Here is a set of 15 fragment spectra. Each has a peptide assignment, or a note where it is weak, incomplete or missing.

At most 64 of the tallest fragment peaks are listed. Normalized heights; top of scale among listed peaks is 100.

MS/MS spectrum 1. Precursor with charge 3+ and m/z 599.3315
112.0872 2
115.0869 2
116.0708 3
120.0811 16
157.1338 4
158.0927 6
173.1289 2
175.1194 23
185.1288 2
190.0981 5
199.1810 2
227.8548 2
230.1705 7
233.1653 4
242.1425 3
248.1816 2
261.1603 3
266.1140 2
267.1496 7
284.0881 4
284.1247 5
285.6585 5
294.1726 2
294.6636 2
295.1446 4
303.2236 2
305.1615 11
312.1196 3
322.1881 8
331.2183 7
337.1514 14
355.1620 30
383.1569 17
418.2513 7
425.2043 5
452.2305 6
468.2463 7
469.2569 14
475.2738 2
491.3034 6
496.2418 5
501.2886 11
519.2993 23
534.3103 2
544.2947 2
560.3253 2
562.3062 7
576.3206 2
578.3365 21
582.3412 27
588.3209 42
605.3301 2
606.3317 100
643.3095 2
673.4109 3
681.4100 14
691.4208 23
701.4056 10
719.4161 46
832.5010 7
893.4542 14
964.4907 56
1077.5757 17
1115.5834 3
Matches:
#1 [TMT6plex]-TSTSIIAD[Dehydrated]DVLFFR: low
#2 [TMT6plex]-TSTSIIADD[Dehydrated]VLFFR: low
Localization is not certain.
Protein match: Single-stranded DNA-binding protein, mitochondrial (mtSSB, P54622)
Organism: Drosophila melanogaster
Peaks accounted for for the first candidate:
R-NH3 immonium 112.0872
F immonium 120.0811
internal IA-CO 157.1338
y1-NH3 158.0927
y1 175.1194
internal IA 185.1288
tag ion 230.1705
internal LF-CO 233.1653
internal LF 261.1603
internal FF-CO 267.1496
internal AD[Dehydrated]D 284.0881
internal FF 295.1446
a1 303.2236
y2-NH3 305.1615
internal D[Dehydrated]DV 312.1196
y2 322.1881
b1 331.2183
internal AD[Dehydrated]DV 383.1569
b2 418.2513
internal D[Dehydrated]DVL 425.2043
y3-NH3 452.2305
y3 469.2569
a3 491.3034
b3-H2O 501.2886
b3 519.2993
a4 578.3365
y4 582.3412
b4-H2O 588.3209
b4 606.3317
y5 681.4100
a5 691.4208
b5-H2O 701.4056
b5 719.4161
b6 832.5010
y7 893.4542
y8 964.4907
y9 1077.5757
b9 1115.5834

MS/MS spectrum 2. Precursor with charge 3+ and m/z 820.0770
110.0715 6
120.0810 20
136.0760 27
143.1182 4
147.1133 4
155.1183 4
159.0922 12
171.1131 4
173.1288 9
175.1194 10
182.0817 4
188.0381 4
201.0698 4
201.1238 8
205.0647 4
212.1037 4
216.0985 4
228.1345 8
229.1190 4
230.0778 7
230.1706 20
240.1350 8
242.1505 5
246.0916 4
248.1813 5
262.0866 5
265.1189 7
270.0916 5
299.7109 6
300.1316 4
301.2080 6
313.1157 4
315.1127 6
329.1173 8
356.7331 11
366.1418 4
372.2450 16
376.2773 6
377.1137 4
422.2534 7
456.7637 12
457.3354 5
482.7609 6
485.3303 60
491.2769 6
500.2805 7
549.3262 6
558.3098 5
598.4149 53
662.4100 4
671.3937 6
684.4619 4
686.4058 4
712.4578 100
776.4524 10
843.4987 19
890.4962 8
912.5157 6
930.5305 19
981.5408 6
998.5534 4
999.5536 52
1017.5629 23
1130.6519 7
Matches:
#1 [TMT6plex]-AAIINMSSILGSIQGNTDGGM[Oxidation]Y: high
Elemental formula: C101[13C]4H173N26[15N]O36S2
Protein match: LD36273p (sni, Q9W3H4)
Organism: Drosophila melanogaster
Peptide ends: one end was not made by the enzyme
Peaks accounted for:
Y immonium 136.0760
internal LG-CO 143.1182
internal LG 171.1131
internal SI-CO 173.1288
y1 182.0817
internal SI 201.1238
internal GM[Oxidation] 205.0647
internal NT 216.0985
internal IN 228.1345
internal DGG 230.0778
tag ion 230.1706
internal IQ 242.1505
internal NM 246.0916
internal GGM[Oxidation] 262.0866
y2-CH4SO 265.1189
internal QGN 300.1316
b1 301.2080
y2 329.1173
b2 372.2450
internal DGGM[Oxidation] 377.1137
a3 457.3354
b3 485.3303
b4 598.4149
a5 684.4619
b5 712.4578
b6 843.4987
b7-H2O 912.5157
b7 930.5305
b8-H2O 999.5536
b8 1017.5629
b9 1130.6519

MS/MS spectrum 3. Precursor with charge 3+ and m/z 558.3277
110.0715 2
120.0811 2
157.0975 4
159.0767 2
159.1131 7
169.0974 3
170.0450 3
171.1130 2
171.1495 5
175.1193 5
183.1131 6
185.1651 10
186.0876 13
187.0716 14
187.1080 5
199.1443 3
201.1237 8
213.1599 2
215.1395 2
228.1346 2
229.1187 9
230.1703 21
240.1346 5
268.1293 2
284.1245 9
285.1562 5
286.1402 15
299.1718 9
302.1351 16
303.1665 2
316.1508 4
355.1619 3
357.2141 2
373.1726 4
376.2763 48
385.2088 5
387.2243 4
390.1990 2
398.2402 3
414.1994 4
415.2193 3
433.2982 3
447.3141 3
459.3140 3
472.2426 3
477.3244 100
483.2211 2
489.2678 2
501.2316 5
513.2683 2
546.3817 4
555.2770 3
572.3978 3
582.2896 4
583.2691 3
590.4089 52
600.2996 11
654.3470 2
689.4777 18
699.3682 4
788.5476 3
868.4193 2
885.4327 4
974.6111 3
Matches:
#1 VSDLGQVGEVVITK[TMT6plex]: high
Elemental formula: C71[13C]4H130N17[15N]O24
Protein match: Heat shock protein 60A (Hsp60A, O02649)
Organism: Drosophila melanogaster
Peaks accounted for:
internal VG 157.0975
internal GE-CO 159.0767
a2 159.1131
b2-H2O 169.0974
internal LG 171.1130
internal VV-CO 171.1495
internal VI-CO 185.1651
internal GQ 186.0876
internal GE 187.0716
b2 187.1080
internal VV 199.1443
internal DL-CO 201.1237
internal VI 213.1599
internal IT 215.1395
internal QV 228.1346
internal DL 229.1187
tag ion 230.1703
b3-H2O 284.1245
internal GQV 285.1562
internal DLG 286.1402
internal LGQ 299.1718
b3 302.1351
internal SDL 316.1508
internal SDLG 373.1726
y1 376.2763
internal VGEV 385.2088
a4 387.2243
internal LGQV 398.2402
internal DLGQ 414.1994
b4 415.2193
y2-H2O 459.3140
b5 472.2426
y2 477.3244
y3-H2O 572.3978
b6-H2O 582.2896
b6-NH3 583.2691
y3 590.4089
b6 600.2996
y4 689.4777
b7 699.3682
y5 788.5476
b9 885.4327
y7 974.6111

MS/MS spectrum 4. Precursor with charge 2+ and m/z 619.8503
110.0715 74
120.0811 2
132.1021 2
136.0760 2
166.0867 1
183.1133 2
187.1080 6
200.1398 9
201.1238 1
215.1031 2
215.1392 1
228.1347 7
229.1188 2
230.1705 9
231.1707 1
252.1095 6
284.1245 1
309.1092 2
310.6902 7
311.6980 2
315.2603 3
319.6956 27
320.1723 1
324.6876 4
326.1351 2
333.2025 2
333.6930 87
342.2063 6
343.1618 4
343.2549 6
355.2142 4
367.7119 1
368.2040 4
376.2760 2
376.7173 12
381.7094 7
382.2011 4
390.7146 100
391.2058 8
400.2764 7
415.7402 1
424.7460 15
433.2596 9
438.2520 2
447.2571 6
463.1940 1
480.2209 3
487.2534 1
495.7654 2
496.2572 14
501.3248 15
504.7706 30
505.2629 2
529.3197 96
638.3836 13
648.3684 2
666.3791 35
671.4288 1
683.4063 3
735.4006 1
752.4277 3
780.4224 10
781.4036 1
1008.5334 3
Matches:
#1 [TMT6plex]-LGEHNIDVL: high
Elemental formula: C52[13C]4H92N13[15N]O17
Protein match: Trypsin (P00761)
Organism: Sus scrofa
Peptide ends: one end was not made by the enzyme
Peaks accounted for:
H immonium 110.0715
y1 132.1021
internal DV-CO 187.1080
internal NI-CO 200.1398
internal ID-CO 201.1238
internal DV 215.1031
internal NI 228.1347
internal ID 229.1188
tag ion 230.1705
y2 231.1707
internal HN 252.1095
a1 315.2603
b4-H2O++ 324.6876
b4++ 333.6930
internal NID 343.1618
b1 343.2549
b5-H2O++ 381.7094
b5-NH3++ 382.2011
b5++ 390.7146
b2 400.2764
b6-H2O++ 438.2520
b6++ 447.2571
internal HNID 480.2209
b7-H2O++ 495.7654
b7-NH3++ 496.2572
a3 501.3248
b7++ 504.7706
b3 529.3197
a4 638.3836
b4-H2O 648.3684
b4 666.3791
a5 752.4277
b5 780.4224
b7 1008.5334

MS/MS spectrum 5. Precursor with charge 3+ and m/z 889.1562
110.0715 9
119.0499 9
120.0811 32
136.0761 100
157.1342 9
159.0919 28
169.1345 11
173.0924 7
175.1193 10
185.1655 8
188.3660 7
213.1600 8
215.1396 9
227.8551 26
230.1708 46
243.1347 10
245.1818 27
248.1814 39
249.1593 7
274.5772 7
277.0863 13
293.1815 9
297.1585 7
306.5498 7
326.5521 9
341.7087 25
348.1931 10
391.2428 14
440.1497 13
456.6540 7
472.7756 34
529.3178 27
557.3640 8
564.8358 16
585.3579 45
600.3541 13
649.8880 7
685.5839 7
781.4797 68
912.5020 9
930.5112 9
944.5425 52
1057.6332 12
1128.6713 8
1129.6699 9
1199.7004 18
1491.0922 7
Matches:
#1 [TMT6plex]-VGAGAPVYLAAVM[Oxidation]EYLAAEVLELA: fairly high
Elemental formula: C120[13C]4H198N25[15N]O36S
Peptide ends: one end was not made by the enzyme
Peaks accounted for:
Y immonium 136.0761
tag ion 230.1708
internal AGAP 297.1585
internal YLA 348.1931
internal M[Oxidation]EY 440.1497
a5 557.3640
b5 585.3579
b7 781.4797
b8 944.5425
b9 1057.6332
b10 1128.6713
b10 isotope 1129.6699
b11 1199.7004

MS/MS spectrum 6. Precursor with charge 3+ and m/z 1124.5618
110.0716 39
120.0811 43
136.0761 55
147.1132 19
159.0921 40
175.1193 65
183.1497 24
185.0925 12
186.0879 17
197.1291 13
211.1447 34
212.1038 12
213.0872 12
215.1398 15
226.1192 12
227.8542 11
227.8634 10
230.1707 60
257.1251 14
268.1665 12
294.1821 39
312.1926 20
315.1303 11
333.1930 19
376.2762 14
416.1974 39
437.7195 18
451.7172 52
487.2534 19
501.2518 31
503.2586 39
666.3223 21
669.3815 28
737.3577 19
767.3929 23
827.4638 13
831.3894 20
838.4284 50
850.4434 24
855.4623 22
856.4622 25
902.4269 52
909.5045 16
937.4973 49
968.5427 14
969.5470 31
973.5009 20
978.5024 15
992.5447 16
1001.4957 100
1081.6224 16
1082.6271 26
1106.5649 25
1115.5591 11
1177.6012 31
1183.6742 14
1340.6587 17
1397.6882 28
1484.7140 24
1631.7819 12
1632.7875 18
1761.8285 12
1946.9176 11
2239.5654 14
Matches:
#1 [TMT6plex]-THTM[Oxidation]DAVPLTLGQEFSGYAQQLAYAQER via the M+1 peak: fairly high
#2 [TMT6plex]-TH[Oxidation]TMDAVPLTLGQEFSGYAQQLAYAQER via the M+1 peak: very low
Localization is not certain.
Elemental formula: C145[13C]4H229N38[15N]O48S
Protein match: fumarate hydratase (Fum1, Q8SXM1)
Organism: Drosophila melanogaster
Peaks accounted for for the first candidate:
H immonium 110.0716
F immonium 120.0811
Y immonium 136.0761
y1 175.1193
internal PL-CO 183.1497
internal GQ 186.0879
internal VP 197.1291
internal PL 211.1447
internal LT 215.1398
tag ion 230.1707
internal QQ 257.1251
internal AVP 268.1665
internal PLT-H2O 294.1821
internal PLT 312.1926
internal GQE 315.1303
b5++ 416.1974
b6++ 451.7172
b7++ 501.2518
y4 503.2586
y5 666.3223
y6 737.3577
b5-CH4SO 767.3929
b5 831.3894
b6-CH4SO 838.4284
y7 850.4434
b6 902.4269
b7-CH4SO 937.4973
a7 973.5009
y8 978.5024
b7 1001.4957
y9 1106.5649
y10 1177.6012
y11 1340.6587
y12 1397.6882
y13 1484.7140
y14 1631.7819
y14 isotope 1632.7875

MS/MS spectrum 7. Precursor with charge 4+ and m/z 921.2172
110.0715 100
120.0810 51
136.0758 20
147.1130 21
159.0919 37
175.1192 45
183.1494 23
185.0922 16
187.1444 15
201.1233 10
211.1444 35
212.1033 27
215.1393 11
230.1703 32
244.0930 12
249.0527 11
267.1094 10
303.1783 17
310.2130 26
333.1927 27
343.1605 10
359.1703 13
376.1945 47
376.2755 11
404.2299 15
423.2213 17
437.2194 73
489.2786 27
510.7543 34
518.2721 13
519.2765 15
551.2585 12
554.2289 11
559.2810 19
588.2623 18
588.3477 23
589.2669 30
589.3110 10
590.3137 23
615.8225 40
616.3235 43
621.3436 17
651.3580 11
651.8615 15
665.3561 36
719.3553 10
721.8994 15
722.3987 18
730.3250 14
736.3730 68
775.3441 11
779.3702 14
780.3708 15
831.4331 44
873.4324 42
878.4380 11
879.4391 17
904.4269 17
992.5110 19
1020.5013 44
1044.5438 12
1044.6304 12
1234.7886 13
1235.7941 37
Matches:
#1 [TMT6plex]-LYDDHFPLVIWQTGSGTQSNM[Oxidation]NVNEVISNR via the M+2 peak: medium
#2 [TMT6plex]-LYDDHFPLVIW[Oxidation]QTGSGTQSNMNVNEVISNR via the M+2 peak: very low
Localization is not certain.
Peaks accounted for for the first candidate:
H immonium 110.0715
F immonium 120.0810
Y immonium 136.0758
W immonium 159.0919
y1 175.1192
internal PL-CO 183.1494
internal IS 201.1233
internal PL 211.1444
tag ion 230.1703
internal NE 244.0930
internal PLV 310.2130
internal VNE 343.1605
y3-NH3 359.1703
y3 376.1945
b5++ 437.2194
y4 489.2786
b6++ 510.7543
b7++ 559.2810
y5 588.3477
b8++ 615.8225
b8++ isotope 616.3235
b3 621.3436
b9++ 665.3561
b10++ 721.8994
b10++ isotope 722.3987
b4 736.3730
y7 831.4331
b5 873.4324
b15-H2O++ 992.5110
b6 1020.5013
y9 1044.5438

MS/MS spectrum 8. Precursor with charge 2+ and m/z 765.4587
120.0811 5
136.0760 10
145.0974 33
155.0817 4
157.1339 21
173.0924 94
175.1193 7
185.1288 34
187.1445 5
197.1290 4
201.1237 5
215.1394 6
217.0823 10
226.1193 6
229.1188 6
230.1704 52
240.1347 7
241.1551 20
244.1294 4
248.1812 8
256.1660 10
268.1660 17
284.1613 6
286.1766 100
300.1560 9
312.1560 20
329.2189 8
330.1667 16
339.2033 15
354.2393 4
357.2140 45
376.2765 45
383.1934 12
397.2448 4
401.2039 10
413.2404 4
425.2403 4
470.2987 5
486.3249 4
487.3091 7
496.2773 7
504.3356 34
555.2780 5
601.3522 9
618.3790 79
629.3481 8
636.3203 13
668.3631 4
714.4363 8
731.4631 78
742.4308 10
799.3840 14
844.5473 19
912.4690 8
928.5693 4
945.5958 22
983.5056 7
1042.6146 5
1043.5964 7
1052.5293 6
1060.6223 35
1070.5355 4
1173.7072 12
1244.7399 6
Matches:
#1 TALAIDTIINQK[TMT6plex]: high
Elemental formula: C65[13C]4H121N16[15N]O21
Protein match: ATP synthase subunit alpha, mitochondrial (blw, P35381)
Organism: Drosophila melanogaster
Peaks accounted for:
a2 145.0974
b2-H2O 155.0817
internal AL-CO 157.1339
b2 173.0924
internal AL 185.1288
internal TI-CO 187.1445
internal TI-H2O 197.1290
internal ID-CO 201.1237
internal TI 215.1394
internal DT 217.0823
internal ID 229.1188
tag ion 230.1704
internal ALA 256.1660
b3-H2O 268.1660
b3 286.1766
internal AID 300.1560
internal IDT-H2O 312.1560
a4 329.2189
internal IDT 330.1667
b4-H2O 339.2033
b4 357.2140
y1 376.2765
internal AIDT 401.2039
internal LAID 413.2404
b5 470.2987
y2-H2O 486.3249
y2-NH3 487.3091
y2 504.3356
y3-NH3 601.3522
y3 618.3790
b7-H2O 668.3631
y4-NH3 714.4363
y4 731.4631
y5 844.5473
y6-NH3 928.5693
y6 945.5958
y7-H2O 1042.6146
y7-NH3 1043.5964
y7 1060.6223
y8 1173.7072
y9 1244.7399

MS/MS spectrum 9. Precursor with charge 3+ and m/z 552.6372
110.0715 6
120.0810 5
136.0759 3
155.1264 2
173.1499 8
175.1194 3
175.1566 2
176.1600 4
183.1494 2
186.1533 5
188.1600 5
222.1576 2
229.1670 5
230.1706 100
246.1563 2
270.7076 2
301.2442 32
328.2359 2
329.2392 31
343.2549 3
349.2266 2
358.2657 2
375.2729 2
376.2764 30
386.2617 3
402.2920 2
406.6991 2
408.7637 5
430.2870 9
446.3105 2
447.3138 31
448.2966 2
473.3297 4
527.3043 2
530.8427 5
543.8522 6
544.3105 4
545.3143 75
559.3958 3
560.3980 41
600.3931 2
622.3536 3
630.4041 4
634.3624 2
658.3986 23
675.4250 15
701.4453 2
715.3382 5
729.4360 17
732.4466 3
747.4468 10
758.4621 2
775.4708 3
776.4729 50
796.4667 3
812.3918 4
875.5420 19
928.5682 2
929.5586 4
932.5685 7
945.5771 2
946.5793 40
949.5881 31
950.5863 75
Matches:
#1 K[TMT6plex]IEFPPPNEEAR: low
Peaks accounted for:
F immonium 120.0810
y1 175.1194
tag ion 230.1706
y2 246.1563
y7++ 406.6991
b3 600.3931
y6 715.3382
y7 812.3918

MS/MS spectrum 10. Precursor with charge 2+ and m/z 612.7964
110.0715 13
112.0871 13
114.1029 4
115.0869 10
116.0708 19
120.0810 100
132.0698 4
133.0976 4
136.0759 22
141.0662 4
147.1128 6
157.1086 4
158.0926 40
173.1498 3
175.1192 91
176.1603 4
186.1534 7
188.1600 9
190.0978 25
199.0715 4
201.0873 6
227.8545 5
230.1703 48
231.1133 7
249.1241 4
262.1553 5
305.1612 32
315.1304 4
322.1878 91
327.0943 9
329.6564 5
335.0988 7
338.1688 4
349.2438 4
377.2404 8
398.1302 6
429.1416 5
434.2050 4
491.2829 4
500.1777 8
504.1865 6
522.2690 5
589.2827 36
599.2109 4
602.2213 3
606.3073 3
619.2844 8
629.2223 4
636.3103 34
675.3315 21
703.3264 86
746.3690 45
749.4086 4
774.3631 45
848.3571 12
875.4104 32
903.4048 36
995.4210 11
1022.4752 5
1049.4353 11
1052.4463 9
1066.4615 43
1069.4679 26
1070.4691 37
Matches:
#1 [TMT6plex]-FD[Dehydrated]DNAEFR: low
#2 [TMT6plex]-FDD[Dehydrated]NAEFR: low
Localization is not certain.
Protein match: Succinate--CoA ligase [ADP-forming] subunit beta, mitochondrial (ScsbetaA, Q95U38)
Organism: Drosophila melanogaster
Peaks accounted for for the first candidate:
R-NH3 immonium 112.0871
F immonium 120.0810
y1-H2O 157.1086
y1-NH3 158.0926
y1 175.1192
internal AE 201.0873
tag ion 230.1703
y2-NH3 305.1612
internal NAE 315.1304
y2 322.1878
internal D[Dehydrated]DN 327.0943
a1 349.2438
b1 377.2404
internal D[Dehydrated]DNA 398.1302
y3-NH3 434.2050
y4 522.2690
b3 589.2827
y5-NH3 619.2844
y5 636.3103
a4 675.3315
b4 703.3264
a5 746.3690
b5 774.3631
y7 848.3571
a6 875.4104
b6 903.4048

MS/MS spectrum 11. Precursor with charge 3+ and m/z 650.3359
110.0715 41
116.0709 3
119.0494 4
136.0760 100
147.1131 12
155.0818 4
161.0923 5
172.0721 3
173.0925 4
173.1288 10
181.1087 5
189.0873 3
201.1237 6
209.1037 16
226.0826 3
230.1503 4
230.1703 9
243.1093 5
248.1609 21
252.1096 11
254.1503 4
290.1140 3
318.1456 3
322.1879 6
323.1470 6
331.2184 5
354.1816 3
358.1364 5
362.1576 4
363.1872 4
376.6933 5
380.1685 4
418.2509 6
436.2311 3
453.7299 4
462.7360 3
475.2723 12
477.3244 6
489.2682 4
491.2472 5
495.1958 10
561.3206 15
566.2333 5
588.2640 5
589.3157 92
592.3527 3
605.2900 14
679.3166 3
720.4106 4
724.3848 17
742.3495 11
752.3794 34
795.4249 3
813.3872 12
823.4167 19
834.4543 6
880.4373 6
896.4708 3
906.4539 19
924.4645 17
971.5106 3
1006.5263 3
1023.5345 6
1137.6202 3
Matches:
#1 TSGNYATVIAHNQDTK[TMT6plex]: fairly high
Elemental formula: C80[13C]4H134N23[15N]O29
Peaks accounted for:
H immonium 110.0715
Y immonium 136.0760
a2 161.0923
b2 189.0873
tag ion 230.1703
internal IAH 322.1879
internal AHN 323.1470
internal NQD 358.1364
internal HNQ 380.1685
internal IAHN 436.2311
y2 477.3244
internal HNQD 495.1958
y3 592.3527
y4 720.4106
y12++ 795.4249
y5 834.4543
y6 971.5106
y8-H2O 1137.6202

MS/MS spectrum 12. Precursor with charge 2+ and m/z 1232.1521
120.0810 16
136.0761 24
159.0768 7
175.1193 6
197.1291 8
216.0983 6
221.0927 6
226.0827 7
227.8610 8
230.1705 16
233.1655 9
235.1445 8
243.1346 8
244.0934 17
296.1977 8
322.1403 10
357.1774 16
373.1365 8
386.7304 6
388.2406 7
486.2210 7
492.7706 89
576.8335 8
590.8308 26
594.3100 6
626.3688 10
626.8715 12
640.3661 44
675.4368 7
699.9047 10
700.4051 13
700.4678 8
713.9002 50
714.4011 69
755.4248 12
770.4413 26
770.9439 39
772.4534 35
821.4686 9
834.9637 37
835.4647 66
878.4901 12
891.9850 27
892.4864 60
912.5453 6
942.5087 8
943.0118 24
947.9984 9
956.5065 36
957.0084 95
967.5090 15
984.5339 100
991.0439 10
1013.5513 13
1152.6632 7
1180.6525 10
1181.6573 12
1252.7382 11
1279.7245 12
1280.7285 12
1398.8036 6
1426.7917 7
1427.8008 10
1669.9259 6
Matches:
#1 [TMT6plex]-SAIRDPDPVVFLENELVYGT: high
Elemental formula: C109[13C]4H176N25[15N]O35
Protein match: Pyruvate dehydrogenase E1 component subunit beta, mitochondrial (Pdhb, Q7K5K3)
Organism: Drosophila melanogaster
Peptide ends: one end was not made by the enzyme
Peaks accounted for:
F immonium 120.0810
Y immonium 136.0761
y2-H2O 159.0768
tag ion 230.1705
internal PVV 296.1977
y3-H2O 322.1403
internal LEN 357.1774
internal ENE 373.1365
b2 388.2406
internal LENE 486.2210
b10++ 640.3661
b11++ 713.9002
b11++ isotope 714.4011
b5-NH3 755.4248
b12++ 770.4413
b12++ isotope 770.9439
b5 772.4534
b13++ 834.9637
b13++ isotope 835.4647
b14++ 891.9850
b15-NH3++ 947.9984
b15++ 956.5065
b7-NH3 967.5090
b7 984.5339
a9 1152.6632
b9 1180.6525
b9 isotope 1181.6573
b10 1279.7245
b10 isotope 1280.7285
a11 1398.8036
b11 1426.7917
b11 isotope 1427.8008

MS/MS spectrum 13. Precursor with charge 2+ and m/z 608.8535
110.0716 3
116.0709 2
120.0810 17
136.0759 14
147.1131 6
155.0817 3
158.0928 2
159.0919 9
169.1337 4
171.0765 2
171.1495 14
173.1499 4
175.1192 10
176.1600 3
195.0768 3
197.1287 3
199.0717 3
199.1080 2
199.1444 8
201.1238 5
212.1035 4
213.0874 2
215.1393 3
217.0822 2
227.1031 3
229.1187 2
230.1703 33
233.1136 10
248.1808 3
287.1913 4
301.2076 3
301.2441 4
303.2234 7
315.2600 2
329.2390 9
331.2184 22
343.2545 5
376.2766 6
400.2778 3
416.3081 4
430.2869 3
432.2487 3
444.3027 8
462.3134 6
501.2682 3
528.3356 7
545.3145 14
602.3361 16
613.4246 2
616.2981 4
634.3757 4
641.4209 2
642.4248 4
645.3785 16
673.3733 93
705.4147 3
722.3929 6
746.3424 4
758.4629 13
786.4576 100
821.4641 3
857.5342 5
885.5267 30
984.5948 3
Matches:
#1 [TMT6plex]-VTDGALVVVD: high
Elemental formula: C51[13C]4H94N11[15N]O18
Protein match: Eukaryotic translation elongation factor 2 (eEF2, P13060)
Organism: Drosophila melanogaster
Peptide ends: one end was not made by the enzyme
Peaks accounted for:
internal VV-CO 171.1495
internal TD-H2O 199.0717
internal VV 199.1444
internal TD 217.0822
tag ion 230.1703
y2 233.1136
a1 301.2441
b1 329.2390
b2 430.2869
b3 545.3145
b4 602.3361
a5 645.3785
b5 673.3733
a6 758.4629
b6 786.4576
a7 857.5342
b7 885.5267
b8 984.5948

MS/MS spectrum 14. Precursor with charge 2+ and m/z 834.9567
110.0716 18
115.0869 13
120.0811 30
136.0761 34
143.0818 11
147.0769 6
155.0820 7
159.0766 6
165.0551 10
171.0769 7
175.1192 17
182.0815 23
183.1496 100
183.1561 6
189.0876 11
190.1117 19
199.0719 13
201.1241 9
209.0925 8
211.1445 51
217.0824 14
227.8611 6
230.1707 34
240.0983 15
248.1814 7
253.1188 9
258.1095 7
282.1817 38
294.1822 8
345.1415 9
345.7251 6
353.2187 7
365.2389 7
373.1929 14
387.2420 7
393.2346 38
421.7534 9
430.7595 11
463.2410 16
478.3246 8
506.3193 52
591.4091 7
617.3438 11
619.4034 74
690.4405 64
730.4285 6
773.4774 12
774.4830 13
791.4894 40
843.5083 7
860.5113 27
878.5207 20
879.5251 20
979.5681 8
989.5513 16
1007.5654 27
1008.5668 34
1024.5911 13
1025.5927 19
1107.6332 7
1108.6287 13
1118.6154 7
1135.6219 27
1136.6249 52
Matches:
#1 [TMT6plex]-YLIATSEQPIAAY: high
Elemental formula: C75[13C]4H122N15[15N]O23
Protein match: serine--tRNA ligase (SerRS, Q9VQL1)
Organism: Drosophila melanogaster
Peptide ends: one end was not made by the enzyme
Peaks accounted for:
Y immonium 136.0761
y1 182.0815
tag ion 230.1707
y2 253.1188
internal PIA 282.1817
internal SEQ 345.1415
internal PIAA 353.2187
a1 365.2389
b1 393.2346
a2 478.3246
b2 506.3193
a3 591.4091
b3 619.4034
b4 690.4405
b5-H2O 773.4774
b5 791.4894
b6-H2O 860.5113
b6 878.5207
b6 isotope 879.5251
a7 979.5681
b7-H2O 989.5513
b7 1007.5654
a8 1107.6332
b8 1135.6219

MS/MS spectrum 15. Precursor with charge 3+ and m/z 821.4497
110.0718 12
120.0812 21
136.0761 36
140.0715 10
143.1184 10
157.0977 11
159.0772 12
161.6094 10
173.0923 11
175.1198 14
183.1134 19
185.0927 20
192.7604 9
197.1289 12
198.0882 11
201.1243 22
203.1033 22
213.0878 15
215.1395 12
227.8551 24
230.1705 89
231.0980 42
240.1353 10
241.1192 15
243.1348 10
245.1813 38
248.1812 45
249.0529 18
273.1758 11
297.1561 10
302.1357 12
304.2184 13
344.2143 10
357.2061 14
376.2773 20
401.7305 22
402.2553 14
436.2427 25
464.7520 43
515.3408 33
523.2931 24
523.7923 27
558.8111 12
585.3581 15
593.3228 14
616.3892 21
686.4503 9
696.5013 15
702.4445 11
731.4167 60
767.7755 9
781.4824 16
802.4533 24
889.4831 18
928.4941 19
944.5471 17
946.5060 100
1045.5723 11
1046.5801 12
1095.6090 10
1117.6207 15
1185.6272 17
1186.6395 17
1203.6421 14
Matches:
#1 [TMT6plex]-TAITDASGVASLLTTAEAVVTEI: fairly high
Elemental formula: C104[13C]4H185N24[15N]O39
Protein match: Heat shock protein 60A (Hsp60A, O02649)
Organism: Drosophila melanogaster
Peptide ends: one end was not made by the enzyme
Peaks accounted for:
tag ion 230.1705
y2-H2O 243.1348
internal TAE 302.1357
b2 402.2553
b3 515.3408
b4 616.3892
b5 731.4167
b6 802.4533
b7 889.4831
b8-H2O 928.4941
b8 946.5060
b9 1045.5723
b9 isotope 1046.5801
b11-H2O 1185.6272
b11-H2O isotope 1186.6395
b11 1203.6421

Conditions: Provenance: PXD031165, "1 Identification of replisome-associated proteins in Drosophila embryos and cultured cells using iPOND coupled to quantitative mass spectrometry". Species sampled: Drosophila melanogaster. EdU pulse (about 10 min) or thymidine chase (30 min), formaldehyde fixation, click biotinylation, streptavidin capture; trypsin digestion, TMT10plex labelling, MudPIT LC-MS/MS on Exploris 480 (embryos) or Q Exactive HF (S2 cells), Proteome Discoverer search results. Proteolytic enzyme: trypsin. Fragmentation type: HCD.